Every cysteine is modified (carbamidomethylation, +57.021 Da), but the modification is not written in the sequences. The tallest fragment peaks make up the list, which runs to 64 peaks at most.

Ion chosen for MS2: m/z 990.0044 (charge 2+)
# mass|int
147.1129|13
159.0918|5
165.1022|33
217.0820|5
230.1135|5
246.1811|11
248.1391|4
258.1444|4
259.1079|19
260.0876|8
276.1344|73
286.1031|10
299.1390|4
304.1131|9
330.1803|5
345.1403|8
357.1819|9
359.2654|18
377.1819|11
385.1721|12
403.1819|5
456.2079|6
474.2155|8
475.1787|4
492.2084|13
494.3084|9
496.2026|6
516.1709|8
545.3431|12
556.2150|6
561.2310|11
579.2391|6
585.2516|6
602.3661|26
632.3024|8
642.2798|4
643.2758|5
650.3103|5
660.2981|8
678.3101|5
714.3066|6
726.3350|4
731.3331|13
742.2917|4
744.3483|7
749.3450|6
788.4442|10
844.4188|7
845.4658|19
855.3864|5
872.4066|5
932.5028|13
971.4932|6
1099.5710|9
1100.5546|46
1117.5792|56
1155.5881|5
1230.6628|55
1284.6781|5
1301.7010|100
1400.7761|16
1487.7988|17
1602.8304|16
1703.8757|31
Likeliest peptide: FQTDSVAIQGSGWGWLVK
Estimated confidence: near certain, 99%
Modifications: none
Elemental formula: C92H135N23O26
Monoisotopic mass: 1977.9949 Da
Precursor error: -0.3 ppm
Intensity explained: 80%
Bond coverage: 15 of 17
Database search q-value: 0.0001
From protein: Superoxide dismutase (sodA, A0A060HP82)
Protein's organism: Nitrososphaera viennensis
Measured neutral mass: 1977.994 Da
Peaks accounted for: y1 (147.1129), imm W (159.0918), int TD (217.0820), int QT (230.1135), y2 (246.1811), a2 (248.1391), int SVA (258.1444), b2-NH3 (259.1079), b2 (276.1344), int TDS-H2O (286.1031), int TDS (304.1131), int QTD (345.1403), y3 (359.2654), b3 (377.1819), int TDSV (403.1819), b4-NH3 (475.1787), b4 (492.2084), y4 (545.3431), b5-H2O (561.2310), b5 (579.2391), y5 (602.3661), a6 (650.3103), b6-H2O (660.2981), b6 (678.3101), b7-H2O (731.3331), b7 (749.3450), y6 (788.4442), b8-H2O (844.4188), y7 (845.4658), y8 (932.5028), y10-H2O (1099.5710), y10-NH3 (1100.5546), y10 (1117.5792), y11 (1230.6628), y12-NH3 (1284.6781), y12 (1301.7010), y13 (1400.7761), y14 (1487.7988), y15 (1602.8304), y16 (1703.8757)

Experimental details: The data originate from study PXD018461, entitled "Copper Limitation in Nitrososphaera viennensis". organism=Nitrososphaera viennensis EN76. Sample details: strain: EN76; material: cells; treatment: copper limitation (TETA chelator); time: 13 days; extract: TRIzol protein extract. Proteins were subjected to digestion with trypsin. Spectrometer: Q Exactive Plus. Fragment peaks have been charge-reduced to 1+ wherever their charge could be determined.